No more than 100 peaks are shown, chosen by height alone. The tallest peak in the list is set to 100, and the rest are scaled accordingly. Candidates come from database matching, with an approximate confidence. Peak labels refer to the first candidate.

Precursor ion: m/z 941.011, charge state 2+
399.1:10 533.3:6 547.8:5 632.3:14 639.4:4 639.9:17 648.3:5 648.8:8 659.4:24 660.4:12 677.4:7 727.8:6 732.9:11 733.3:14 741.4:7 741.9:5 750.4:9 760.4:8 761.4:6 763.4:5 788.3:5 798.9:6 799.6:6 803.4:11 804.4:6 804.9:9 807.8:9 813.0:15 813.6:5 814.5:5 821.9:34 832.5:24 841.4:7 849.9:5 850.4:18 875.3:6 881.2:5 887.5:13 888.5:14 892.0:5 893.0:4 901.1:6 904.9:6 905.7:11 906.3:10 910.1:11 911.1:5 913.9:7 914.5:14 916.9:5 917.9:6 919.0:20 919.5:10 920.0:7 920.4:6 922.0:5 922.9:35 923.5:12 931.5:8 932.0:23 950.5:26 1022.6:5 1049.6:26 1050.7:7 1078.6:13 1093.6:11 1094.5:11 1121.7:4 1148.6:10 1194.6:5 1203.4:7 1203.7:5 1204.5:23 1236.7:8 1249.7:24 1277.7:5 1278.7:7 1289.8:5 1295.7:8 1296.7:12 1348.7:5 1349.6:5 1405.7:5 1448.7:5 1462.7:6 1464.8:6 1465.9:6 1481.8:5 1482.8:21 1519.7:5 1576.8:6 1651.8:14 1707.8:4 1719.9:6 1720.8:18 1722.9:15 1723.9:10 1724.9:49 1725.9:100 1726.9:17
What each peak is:
- y9, 803.4
- y10 +F, 950.5
- y11 +V, 1049.6
- y12 +V, 1148.6
- y13 +T, 1249.7
- y14 +V, 1348.7
- y15 +G, 1405.7
- y16 +G, 1462.7
- y17 +G, 1519.7
- y17 2+, 760.4
- b4, 533.3
- b5 +V, 632.3
- b6 +T, 733.3
- b7 +V, 832.5
- b8 +V, 931.5
- b9 +F, 1078.6
- b11 +GT, 1236.7
- b14 +ATG, 1465.9
- y4-NH3, 399.1
- b7-H2O, 814.5
- b12-H2O, 1289.8
- precursor-H2O 2+, 932.0
- y14 13C, 1349.6
Proposed peptides:
1. [TMTpro]-GGGGVTVVFGTATGPGSR - 0.99
Mods: a TMTpro tag on the N-terminus; Calculated mass: 1880.0077 Da; Bond coverage: 11 of 17; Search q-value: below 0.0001; Protein: Integrin-like protein (KY5_7577, A0A291QMC9); Taxon: Streptomyces formicae; Neutral mass: 1880.007 Da; Order not fixed by the main ion series: G10-T11, A12-G14, P15-R18

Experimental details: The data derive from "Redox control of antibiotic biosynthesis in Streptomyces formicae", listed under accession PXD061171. The sample under study is from Streptomyces formicae. The sample: material: whole-cell biomass; medium: SFM agar; time: 5 days growth. Proteins were cut into peptides with trypsin. Precursors were fragmented using CID; instrument: Orbitrap Eclipse. Fragments were measured at unit resolution, so match them within 0.5 m/z.